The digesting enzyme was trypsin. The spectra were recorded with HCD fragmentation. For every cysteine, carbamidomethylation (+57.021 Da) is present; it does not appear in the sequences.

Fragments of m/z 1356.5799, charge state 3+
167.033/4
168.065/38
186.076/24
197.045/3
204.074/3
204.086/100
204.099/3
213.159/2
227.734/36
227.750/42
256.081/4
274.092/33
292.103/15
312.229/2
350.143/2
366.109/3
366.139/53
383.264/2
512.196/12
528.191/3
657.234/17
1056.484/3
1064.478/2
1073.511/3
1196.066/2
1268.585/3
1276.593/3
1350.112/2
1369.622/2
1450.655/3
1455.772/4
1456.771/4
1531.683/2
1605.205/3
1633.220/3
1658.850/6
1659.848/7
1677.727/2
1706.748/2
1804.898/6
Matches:
1. VLVAPPSEEANTTK plus an N-glycan near 2612 Da; its composition is open - 90%
Peak annotations: 168.065 [HexNAc-2H2O oxonium], 186.076 [HexNAc-H2O oxonium], 204.086 [HexNAc oxonium], 213.159 [b2], 274.092 [NeuAc-H2O oxonium], 292.103 [NeuAc oxonium], 312.229 [b3], 366.139 [HexHexNAc oxonium], 383.264 [b4], 512.196 [HexHexNAcFuc oxonium], 528.191 [Hex2HexNAc oxonium], 657.234 [HexHexNAcNeuAc oxonium], 1056.484 [y10-NH3], 1073.511 [y10], 1455.772 [Y0], 1456.771 [Y0 iso1], 1658.850 [Y1], 1659.848 [Y1 iso1], 1804.898 [Y1+Fuc]